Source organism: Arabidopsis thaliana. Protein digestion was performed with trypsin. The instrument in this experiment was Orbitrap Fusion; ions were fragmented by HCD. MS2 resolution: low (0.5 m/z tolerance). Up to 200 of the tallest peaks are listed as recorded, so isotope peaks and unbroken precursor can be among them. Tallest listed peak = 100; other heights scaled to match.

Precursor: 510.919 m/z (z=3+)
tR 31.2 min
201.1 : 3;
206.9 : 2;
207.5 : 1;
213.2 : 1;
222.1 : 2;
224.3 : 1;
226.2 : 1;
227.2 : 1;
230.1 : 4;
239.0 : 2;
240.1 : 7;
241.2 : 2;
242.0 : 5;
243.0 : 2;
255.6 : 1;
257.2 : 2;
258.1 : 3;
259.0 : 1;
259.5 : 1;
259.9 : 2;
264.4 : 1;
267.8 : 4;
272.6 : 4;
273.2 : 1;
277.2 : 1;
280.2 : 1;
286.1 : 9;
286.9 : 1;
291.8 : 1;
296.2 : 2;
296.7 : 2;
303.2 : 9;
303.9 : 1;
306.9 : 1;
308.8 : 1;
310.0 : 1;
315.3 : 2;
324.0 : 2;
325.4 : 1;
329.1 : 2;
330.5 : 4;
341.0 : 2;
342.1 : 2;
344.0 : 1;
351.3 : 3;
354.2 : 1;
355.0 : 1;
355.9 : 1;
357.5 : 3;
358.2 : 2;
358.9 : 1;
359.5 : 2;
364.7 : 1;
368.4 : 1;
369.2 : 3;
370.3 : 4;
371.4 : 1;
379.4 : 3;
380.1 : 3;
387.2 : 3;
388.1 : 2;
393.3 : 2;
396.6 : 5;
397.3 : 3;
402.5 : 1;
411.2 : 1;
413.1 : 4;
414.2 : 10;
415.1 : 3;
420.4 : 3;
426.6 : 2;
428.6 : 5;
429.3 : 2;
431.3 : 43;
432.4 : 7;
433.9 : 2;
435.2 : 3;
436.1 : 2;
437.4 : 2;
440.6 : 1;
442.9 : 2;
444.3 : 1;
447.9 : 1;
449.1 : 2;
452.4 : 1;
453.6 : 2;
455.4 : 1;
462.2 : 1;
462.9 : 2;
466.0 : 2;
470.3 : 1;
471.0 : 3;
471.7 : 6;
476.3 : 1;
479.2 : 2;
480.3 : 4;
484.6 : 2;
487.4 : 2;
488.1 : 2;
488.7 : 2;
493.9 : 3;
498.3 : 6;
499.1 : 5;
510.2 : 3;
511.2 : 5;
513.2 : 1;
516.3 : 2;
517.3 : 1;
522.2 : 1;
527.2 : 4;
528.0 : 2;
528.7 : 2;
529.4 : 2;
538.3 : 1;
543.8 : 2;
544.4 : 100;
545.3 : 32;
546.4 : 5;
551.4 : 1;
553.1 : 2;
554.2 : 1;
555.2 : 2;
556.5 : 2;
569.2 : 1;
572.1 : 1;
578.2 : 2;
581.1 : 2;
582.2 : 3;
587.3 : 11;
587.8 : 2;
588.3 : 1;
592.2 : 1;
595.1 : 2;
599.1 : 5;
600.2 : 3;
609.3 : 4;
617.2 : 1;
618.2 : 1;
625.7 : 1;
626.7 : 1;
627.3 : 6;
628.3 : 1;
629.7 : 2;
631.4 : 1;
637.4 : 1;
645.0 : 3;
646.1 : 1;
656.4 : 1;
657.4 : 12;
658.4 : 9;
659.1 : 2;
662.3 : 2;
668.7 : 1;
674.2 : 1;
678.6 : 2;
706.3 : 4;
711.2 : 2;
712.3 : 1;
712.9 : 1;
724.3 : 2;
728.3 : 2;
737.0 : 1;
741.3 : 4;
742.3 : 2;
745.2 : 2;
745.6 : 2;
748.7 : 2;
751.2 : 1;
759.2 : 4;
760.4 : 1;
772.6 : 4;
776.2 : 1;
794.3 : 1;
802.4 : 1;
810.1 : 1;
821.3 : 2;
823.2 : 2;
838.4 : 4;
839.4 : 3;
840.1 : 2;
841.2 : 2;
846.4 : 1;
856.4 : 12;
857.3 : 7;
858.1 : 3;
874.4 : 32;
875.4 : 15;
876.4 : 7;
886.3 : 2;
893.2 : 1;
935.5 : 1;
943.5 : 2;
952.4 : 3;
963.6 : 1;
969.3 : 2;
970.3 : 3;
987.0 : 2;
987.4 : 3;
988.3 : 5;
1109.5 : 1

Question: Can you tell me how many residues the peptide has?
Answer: Its length is 12 residues.

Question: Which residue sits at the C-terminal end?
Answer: The residue is arginine (R).

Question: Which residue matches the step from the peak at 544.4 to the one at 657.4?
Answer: Taking the difference yields 113.0, in agreement with leucine or isoleucine (L/I), residue mass 113.1.

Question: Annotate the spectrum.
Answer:
303.2 y2
431.3 y3
544.4 y4
657.4 y5
772.6 y6
258.1 b2
387.2 b3
874.4 b7
987.4 b8
286.1 y2-17
414.2 y3-17
369.2 b3-18
627.3 b5-18
856.4 b7-18
415.1 y3-17+i
432.4 y3+i
545.3 y4+i
628.3 b5-18+i
875.4 b7+i

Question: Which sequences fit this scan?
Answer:
#1 EKEEENDILQQR: 99%

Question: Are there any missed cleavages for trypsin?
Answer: The peptide has 1, after K2.

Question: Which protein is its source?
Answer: Myosin-1 (VIII-1, Q9LHE9), residues 973 to 984; the same sequence is also encoded elsewhere (other genes: 4).

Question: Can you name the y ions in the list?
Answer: y2, y3, y4, y5 and y6.

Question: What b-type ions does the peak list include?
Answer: b2, b3, b7 and b8.